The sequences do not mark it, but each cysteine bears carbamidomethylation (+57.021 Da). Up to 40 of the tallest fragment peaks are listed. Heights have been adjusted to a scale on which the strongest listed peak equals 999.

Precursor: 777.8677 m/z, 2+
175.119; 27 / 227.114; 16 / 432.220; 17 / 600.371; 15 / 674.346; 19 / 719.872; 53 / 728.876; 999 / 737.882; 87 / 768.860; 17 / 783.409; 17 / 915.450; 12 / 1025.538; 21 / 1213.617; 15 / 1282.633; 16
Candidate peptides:
1. SRLNATAS(+79.97)LEQER [high]
Elemental formula: C59H104N21O26P
Share of listed intensity explained: 88%
Cleavages seen: 3 of 12
Protein: Wolframin (WFS1, O76024)
Precursor neutral mass: 1553.721 Da
Order not fixed by the main ion series: S1-S8, L9-E10, Q11-E12
Fragment annotation: 175.12 is y1, 227.11 is b2-NH3, 432.22 is y3, 674.35 is y5, 728.88 is parent-H3PO4²⁺, 768.86 is parent-H2O²⁺, 783.41 is b8-H3PO4, 915.45 is y8-H3PO4, 1025.54 is b10-H3PO4, 1213.62 is y11-H3PO4, 1282.63 is b12-H3PO4

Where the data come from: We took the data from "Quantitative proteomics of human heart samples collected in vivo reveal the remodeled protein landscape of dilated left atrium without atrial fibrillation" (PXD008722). The sample analysed here came from Homo sapiens. Conditions of this sample: material: right atrium biopsy; clinical group: mitral valve regurgitation; fraction: 6. Proteins were proteolysed with trypsin. The peptide ions were fragmented by HCD; the mass spectrometer was Q Exactive.